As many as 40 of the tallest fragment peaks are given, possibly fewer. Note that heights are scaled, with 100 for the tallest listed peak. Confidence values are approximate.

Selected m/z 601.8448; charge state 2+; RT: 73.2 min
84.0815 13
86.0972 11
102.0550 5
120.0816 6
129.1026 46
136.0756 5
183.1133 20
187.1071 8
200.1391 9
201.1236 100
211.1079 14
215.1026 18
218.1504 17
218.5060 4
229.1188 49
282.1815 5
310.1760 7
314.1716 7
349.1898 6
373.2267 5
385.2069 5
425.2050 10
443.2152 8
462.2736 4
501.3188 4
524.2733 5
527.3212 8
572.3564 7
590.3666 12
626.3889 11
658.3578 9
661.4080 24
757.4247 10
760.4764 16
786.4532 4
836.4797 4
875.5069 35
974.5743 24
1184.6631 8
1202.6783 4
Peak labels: 218.1504 = y(2), 349.1898 = y(3), 462.2736 = y(4), 590.3666 = y(5), 661.4080 = y(6), 760.4764 = y(7), 875.5069 = y(8), 974.5743 = y(9), 229.1188 = b(2), 443.2152 = b(4), 200.1391 = y(2)-H2O, 211.1079 = b(2)-H2O, 310.1760 = b(3)-H2O, 425.2050 = b(4)-H2O, 524.2733 = b(5)-H2O, 836.4797 = b(8)-H2O, 102.0550 = a(1), 201.1236 = a(2), 1202.6783 = p, 187.1071 = VD-CO internal, 215.1026 = VD internal, 314.1716 = VVD internal, 373.2267 = KLM internal, 385.2069 = VDVA internal, 84.0815 = imm. K-NH3, 86.0972 = imm. L/I
Ranked matches:
1) EVVDVAKLMKA (99%)
Modifications: none
Mass error: +0.8 ppm
Explained intensity: 74%
Backbone bonds with an ion: 8 of 10
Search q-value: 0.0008
From protein: Unconventional myosin-X (MYO10, Q9HD67)
Position in protein: 2025-2035
Taxon: Homo sapiens
Precursor neutral mass: 1201.675 Da
Stretches of unproven order: E1-V2, K10-A11

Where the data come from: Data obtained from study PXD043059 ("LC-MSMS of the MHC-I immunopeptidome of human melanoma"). The sample comes from Homo sapiens. No protease was used to prepare these peptides. What were the spectra measured on? orbitrap.